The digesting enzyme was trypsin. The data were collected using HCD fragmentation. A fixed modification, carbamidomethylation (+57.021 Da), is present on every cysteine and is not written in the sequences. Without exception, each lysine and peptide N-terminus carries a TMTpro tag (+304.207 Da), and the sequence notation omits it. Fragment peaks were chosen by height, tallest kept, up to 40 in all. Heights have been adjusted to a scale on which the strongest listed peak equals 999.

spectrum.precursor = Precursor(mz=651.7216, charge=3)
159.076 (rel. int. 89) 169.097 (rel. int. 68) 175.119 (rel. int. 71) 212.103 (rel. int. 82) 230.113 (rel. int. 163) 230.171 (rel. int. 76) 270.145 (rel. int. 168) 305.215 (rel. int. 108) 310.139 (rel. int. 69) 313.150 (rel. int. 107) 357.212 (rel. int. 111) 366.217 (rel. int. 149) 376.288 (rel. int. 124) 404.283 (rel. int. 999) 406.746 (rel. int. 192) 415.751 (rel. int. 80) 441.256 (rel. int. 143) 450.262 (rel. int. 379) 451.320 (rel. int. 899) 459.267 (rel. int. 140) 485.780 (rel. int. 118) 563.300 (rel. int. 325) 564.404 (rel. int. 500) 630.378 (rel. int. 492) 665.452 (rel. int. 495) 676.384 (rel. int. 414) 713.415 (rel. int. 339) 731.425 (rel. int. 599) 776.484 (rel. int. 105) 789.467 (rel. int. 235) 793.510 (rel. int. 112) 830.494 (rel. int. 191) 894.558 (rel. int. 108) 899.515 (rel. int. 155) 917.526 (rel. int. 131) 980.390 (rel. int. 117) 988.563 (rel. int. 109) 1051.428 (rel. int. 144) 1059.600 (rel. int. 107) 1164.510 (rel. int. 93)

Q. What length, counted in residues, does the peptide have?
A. It has 13 residues.

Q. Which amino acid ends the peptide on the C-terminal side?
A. Lysine, symbol K.

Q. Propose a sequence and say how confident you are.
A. VPETVSAATQTIK
Reliability: secure
Close rivals: none close

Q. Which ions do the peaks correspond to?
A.
451.320: y1
564.404: y2
665.452: y3
793.510: y4
894.558: y5
404.283: b1
630.378: b3
731.425: b4
830.494: b5
917.526: b6
988.563: b7
1059.600: b8
776.484: y4-NH3
713.415: b4-H2O
899.515: b6-H2O
376.288: a1
159.076: internal SA
212.103: internal TQ-H2O
230.113: internal TQ
305.215: tag ion